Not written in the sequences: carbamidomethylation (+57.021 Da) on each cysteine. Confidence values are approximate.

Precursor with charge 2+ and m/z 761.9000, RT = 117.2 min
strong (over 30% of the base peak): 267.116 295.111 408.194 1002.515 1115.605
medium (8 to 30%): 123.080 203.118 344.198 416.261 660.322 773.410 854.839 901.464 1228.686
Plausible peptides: {"M[Oxidation]FIITQIEDQIR": "99%"}
Mods: oxidation on M1 | Theoretical neutral mass: 1521.7861 Da | Precursor error: -0.4 ppm | Share of listed intensity explained: 92% | Cleavages seen: 7 of 11 | From protein: RNA polymerase III subunit C25 (CHLRE_12g538400v5, A8IVC2) | Taxon: Chlamydomonas reinhardtii | Measured neutral mass: 1521.785 Da
Explained peaks: y3+ (416.26) | y5+ (660.32) | y6+ (773.41) | y7+ (901.46) | y8+ (1002.52) | y9+ (1115.61) | y10+ (1228.69) | b2+ (295.11) | b3+ (408.19) | b3-CH4SO+ (344.20) | a2+ (267.12)

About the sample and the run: Origin (species): Chlamydomonas reinhardtii. Sample conditions: material: soluble secretome of mating gametes; extract: SDS-PAGE gel slice, tryptic digest. The peptides result from digestion with trypsin. The instrument in this experiment was Orbitrap Fusion.